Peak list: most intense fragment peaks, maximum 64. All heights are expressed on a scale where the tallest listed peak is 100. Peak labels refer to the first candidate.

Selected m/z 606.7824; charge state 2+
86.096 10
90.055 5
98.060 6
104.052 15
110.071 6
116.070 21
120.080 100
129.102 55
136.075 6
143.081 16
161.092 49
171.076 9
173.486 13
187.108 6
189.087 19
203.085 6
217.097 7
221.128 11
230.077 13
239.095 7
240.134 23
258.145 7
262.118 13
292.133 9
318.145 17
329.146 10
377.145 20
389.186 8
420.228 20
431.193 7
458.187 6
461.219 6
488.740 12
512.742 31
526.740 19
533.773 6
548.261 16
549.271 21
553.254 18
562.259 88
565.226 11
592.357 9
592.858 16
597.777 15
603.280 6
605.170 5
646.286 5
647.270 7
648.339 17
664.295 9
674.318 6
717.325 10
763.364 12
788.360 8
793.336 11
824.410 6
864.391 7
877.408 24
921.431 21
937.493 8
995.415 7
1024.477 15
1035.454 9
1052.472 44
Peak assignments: 90.055 = y1; 104.052 = M immonium; 120.080 = F immonium; 143.081 = y2-H2O; 161.092 = y2; 171.076 = b2-H2O; 189.087 = b2; 203.085 = int. MA; 230.077 = int. ND; 240.134 = int. EK-H2O; 258.145 = int. EK; 262.118 = int. FN; 292.133 = y3; 318.145 = b3-H2O; 329.146 = int. NDV; 377.145 = int. FND; 389.186 = int. EKM; 420.228 = y4; 458.187 = int. NDVE; 461.219 = b8++; 512.742 = y9++; 526.740 = b9++; 549.271 = y5; 553.254 = b10-H2O++; 562.259 = b10++; 565.226 = b5; 597.777 = precursor-H2O++; 646.286 = b6-H2O; 647.270 = b6-NH3; 648.339 = y6; 664.295 = b6; 763.364 = y7; 793.336 = b7; 877.408 = y8; 921.431 = b8; 1024.477 = y9; 1035.454 = b9-NH3; 1052.472 = b9
Proposed peptide: STFNDVEKMAA
Estimated confidence: 99%
Theoretical neutral mass: 1211.5492 Da
Explained intensity: 73%
Cleavages seen: 9 of 10
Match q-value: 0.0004
Source protein: Activity-dependent neuroprotector homeobox protein (ADNP, Q9H2P0)
Protein positions: 519-529

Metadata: Organism(s): Homo sapiens. The sample: run type: fraction series; strain: SK-N-MC expressing HLA-A*02:01; material: cells; health: Ewing sarcoma; treatment: interferon gamma; dose: 100 IU/mL; time: 24 h; extract: HLA class I peptides (bb7.2 immunoprecipitation); fraction: 7. Digestion enzyme: none used. MS instrument: Orbitrap Fusion | fragmentation: HCD.